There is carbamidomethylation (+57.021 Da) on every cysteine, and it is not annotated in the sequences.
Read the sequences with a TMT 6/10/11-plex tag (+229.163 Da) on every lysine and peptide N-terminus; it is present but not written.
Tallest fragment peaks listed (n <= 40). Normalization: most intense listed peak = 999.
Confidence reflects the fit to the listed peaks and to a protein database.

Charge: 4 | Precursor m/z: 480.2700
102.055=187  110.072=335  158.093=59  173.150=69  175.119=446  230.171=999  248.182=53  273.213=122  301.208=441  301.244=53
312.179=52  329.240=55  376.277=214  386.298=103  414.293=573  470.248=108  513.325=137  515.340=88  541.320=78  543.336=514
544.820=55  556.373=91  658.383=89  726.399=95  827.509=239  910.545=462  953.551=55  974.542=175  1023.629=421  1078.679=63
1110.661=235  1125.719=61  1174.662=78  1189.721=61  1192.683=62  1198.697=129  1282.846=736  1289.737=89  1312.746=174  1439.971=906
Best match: ALENSSLM(ox)KGTHR 99%
Mods: oxidation on M8 | Elemental formula: C75[13C]8H142N22[15N]2O25S | Calculated mass: 1917.0508 Da | Precursor mass error: +0.1 ppm | Intensity explained: 64% | Cleavages seen: 9 of 12 | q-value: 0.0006 | Protein: Proline dehydrogenase 1, mitochondrial (PRODH, O43272) | Species: Homo sapiens | Neutral mass: 1917.051 Da
Peak annotations: y_1 175.12 | y_2 312.18 | y_4 470.25 | y_5 827.51 | y_6 974.54 | y_8 1174.66 | b_1 301.21 | b_2 414.29 | b_3 543.34 | y_1-NH3 158.09 | y_6-CH4SO 910.55 | y_7-CH4SO 1023.63 | y_8-CH4SO 1110.66 | b_5-H2O 726.40 | a_1 273.21 | a_2 386.30 | a_3 515.34 | immonium E 102.06 | immonium H 110.07 | intact tag 230.17

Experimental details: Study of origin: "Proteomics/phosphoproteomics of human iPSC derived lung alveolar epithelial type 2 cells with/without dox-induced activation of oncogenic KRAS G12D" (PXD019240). Sample organism: Homo sapiens. Conditions of this sample: strain: iPSC line with NKX2-1 GFP and SFTPC tdTomato reporters; material: iPSC-derived alveolar epithelial type 2 cells; genotype: doxycycline-inducible KRAS G12D in AAVS1; extract: whole proteome; tmt mix: doxycycline vs vehicle. The protease used was trypsin. Instrument used: Q Exactive HF-X. Fragment peaks have been charge-reduced to 1+ wherever their charge could be determined.